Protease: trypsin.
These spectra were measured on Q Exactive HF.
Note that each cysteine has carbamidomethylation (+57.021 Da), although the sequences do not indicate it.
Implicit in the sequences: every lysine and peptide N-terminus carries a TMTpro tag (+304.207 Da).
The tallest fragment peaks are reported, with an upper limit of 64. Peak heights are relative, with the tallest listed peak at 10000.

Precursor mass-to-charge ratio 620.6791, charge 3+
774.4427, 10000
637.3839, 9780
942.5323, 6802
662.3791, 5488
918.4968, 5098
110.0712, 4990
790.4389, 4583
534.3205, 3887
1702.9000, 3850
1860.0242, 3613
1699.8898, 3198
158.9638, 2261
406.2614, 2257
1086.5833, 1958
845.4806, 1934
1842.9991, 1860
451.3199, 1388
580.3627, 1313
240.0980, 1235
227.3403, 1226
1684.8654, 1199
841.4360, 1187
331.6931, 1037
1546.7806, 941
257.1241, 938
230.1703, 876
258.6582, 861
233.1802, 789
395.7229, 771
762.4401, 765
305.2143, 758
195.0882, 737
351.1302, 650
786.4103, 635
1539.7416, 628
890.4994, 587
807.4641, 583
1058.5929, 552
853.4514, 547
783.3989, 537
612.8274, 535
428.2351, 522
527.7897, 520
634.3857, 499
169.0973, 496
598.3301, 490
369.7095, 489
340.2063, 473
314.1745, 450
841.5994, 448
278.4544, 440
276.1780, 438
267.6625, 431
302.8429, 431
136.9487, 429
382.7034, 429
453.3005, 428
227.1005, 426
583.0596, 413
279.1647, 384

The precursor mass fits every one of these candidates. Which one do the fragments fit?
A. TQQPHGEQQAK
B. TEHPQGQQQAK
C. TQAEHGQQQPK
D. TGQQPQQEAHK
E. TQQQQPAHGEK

Option E. Count the b and y ions that match: 4 for A, 2 for B, 3 for C, 2 for D and 12 for E.

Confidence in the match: very high, 99%
Labelled peaks: 110.0712 immonium H | 169.0973 int(PA) | 195.0882 int(HG) | 257.1241 int(QQ) | 305.2143 intact tag | 406.2614 b1 | 451.3199 y1 | 534.3205 b2 | 580.3627 y2 | 634.3857 a3 | 637.3839 y3 | 662.3791 b3 | 762.4401 a4 | 774.4427 y4 | 790.4389 b4 | 845.4806 y5 | 890.4994 a5 | 918.4968 b5 | 942.5323 y6 | 1058.5929 a7 | 1086.5833 b7 | 1860.0242 p